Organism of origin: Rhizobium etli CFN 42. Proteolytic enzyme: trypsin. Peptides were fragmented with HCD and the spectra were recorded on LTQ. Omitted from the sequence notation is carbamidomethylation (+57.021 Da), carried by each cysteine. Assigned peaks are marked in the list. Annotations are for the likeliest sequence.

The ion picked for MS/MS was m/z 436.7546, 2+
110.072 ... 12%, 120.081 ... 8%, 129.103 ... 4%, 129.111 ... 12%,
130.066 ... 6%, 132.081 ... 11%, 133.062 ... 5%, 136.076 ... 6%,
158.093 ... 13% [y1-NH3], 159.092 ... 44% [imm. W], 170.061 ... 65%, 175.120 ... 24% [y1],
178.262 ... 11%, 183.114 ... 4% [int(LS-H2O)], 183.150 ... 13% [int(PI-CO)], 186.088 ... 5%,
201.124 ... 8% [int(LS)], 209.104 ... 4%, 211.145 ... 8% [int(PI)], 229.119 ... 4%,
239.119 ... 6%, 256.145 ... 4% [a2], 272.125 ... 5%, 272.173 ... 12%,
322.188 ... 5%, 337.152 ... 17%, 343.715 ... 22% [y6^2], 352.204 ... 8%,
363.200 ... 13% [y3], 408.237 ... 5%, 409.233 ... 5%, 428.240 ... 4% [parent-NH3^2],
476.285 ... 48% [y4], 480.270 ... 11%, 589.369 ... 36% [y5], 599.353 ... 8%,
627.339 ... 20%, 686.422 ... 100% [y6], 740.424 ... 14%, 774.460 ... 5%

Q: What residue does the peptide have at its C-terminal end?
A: Arginine, written R.

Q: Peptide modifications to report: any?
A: No modifications to list.

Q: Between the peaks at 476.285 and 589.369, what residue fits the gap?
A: With a residue mass of 113.084, leucine or isoleucine (L/I) matches the gap of 113.084.

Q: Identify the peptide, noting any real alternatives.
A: WPILSTR
Certainty: confident
Competing matches: none close

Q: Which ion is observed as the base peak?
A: The ion y6 gives the peak at m/z 686.422; it corresponds to the last 6 residues (PILSTR), charge 1+.

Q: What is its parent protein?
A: Endonuclease/exonuclease/phosphatase protein (RHE_CH04066, Q2K2X7), residues 49 to 55.